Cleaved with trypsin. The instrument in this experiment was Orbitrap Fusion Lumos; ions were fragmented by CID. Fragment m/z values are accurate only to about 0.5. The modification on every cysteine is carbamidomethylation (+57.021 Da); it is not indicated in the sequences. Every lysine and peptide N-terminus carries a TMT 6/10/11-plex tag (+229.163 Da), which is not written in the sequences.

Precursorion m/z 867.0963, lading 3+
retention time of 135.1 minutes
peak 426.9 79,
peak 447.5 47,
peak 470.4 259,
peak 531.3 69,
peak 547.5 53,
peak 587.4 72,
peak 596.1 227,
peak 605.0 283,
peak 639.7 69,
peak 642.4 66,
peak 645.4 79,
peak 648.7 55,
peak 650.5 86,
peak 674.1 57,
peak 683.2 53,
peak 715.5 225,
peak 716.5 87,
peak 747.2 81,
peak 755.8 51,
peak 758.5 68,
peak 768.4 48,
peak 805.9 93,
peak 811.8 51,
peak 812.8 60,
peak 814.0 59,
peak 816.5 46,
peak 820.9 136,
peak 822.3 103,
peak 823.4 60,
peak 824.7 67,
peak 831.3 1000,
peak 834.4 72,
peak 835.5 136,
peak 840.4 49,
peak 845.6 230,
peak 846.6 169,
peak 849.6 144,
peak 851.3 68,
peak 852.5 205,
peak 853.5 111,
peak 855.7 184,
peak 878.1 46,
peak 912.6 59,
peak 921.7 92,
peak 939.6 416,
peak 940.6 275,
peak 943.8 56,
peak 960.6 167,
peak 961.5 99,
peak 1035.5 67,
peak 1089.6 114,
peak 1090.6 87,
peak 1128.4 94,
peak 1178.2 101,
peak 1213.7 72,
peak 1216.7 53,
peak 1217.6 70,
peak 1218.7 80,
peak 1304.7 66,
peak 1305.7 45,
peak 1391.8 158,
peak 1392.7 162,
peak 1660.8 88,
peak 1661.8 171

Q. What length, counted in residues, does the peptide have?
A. The peptide is 21 residues long.

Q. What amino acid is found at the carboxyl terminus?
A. Arginine, R.

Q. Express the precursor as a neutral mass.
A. (m/z − 1.00728) × 3 = 2598.267 Da.

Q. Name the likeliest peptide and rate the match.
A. PLFQHSPGDSSQEDSLNWVAR
Chance of being right: 99%
Lower-ranked matches: none in contention

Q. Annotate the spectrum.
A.
831.3  y(15)(2+)
939.6  b(6)
605.0  b(9)(2+)
940.6  b(6) M+1
470.4  b(6)(2+)
845.6  y(7)
715.5  b(4)
852.5  b(5)
960.6  y(8)
1392.7  y(12) M+1
1391.8  y(12)
835.5  b(5)-NH3
1089.6  y(9)
853.5  b(5) M+1
961.5  y(8) M+1
1128.4  b(18)(2+) or y(20)-H2O(2+)
921.7  b(15)(2+) or b(6)-H2O
1660.8  y(15)
1090.6  y(9) M+1
716.5  b(4) M+1
747.2  b(12)-H2O(2+)
645.4  y(5)
426.9  b(5)(2+)
587.4  b(3)
1217.6  y(10)
531.3  y(4)
758.5  y(6)
824.7  a(5)
1304.7  y(11)
912.6  b(15)-H2O(2+)
648.7  b(10)(2+)
547.5  b(8)(2+)
878.1  b(14)(2+)
1305.7  y(11) M+1

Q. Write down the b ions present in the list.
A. b3, b4, b5, b6, b8, b9, b10 and b14.

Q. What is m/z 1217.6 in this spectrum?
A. m/z 1217.6 = y(10); the last 10 residues (QEDSLNWVAR), charge 1+.

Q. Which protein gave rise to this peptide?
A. Serine/threonine-protein kinase ATR (ATR, Q13535), residues 1866 to 1886.